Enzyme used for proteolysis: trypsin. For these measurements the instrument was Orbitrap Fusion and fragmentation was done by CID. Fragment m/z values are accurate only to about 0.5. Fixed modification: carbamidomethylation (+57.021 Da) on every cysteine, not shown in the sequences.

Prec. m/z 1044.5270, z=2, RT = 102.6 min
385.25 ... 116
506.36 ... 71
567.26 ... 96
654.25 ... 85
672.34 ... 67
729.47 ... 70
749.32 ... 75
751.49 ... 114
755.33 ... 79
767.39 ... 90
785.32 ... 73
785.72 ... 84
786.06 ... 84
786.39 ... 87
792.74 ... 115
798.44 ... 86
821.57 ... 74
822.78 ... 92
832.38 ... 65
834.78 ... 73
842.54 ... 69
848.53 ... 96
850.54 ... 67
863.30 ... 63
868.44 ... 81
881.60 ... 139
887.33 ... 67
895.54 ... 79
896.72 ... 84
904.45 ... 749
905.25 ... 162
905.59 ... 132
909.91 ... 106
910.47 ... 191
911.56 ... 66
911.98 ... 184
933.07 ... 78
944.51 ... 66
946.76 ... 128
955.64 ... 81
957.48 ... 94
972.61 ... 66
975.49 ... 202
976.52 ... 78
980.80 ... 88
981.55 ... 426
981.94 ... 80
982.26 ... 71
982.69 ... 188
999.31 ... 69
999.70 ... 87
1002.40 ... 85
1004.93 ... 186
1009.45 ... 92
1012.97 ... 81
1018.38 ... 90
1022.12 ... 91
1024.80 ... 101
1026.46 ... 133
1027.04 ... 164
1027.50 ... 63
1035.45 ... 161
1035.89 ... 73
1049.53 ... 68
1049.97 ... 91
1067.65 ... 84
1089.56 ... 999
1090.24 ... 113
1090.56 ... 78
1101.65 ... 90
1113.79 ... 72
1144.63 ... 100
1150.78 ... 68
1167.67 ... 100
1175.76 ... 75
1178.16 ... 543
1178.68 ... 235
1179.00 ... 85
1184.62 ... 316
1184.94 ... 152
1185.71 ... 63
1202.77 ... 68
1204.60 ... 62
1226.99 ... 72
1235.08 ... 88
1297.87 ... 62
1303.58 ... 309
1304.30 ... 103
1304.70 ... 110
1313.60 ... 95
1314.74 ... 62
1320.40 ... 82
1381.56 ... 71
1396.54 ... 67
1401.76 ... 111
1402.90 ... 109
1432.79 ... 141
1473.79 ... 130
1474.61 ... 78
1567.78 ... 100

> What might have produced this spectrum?
LSTALEAVTINAPDWETTR
ID confidence: 99%

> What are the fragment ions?
506.36 [y4], 767.39 [b8-18], 868.44 [b9-18], 887.33 [y7-17], 904.45 [y7], 944.51 [y17^2+], 957.48 [y8-18], 975.49 [y8], 976.52 [y8 isotope], 981.55 [b10-18], 999.70 [b10], 1035.45 [parent-18^2+], 1089.56 [y9], 1113.79 [b11], 1167.67 [b12-17], 1184.62 [b12], 1303.58 [y11], 1473.79 [y13], 1474.61 [y13 isotope]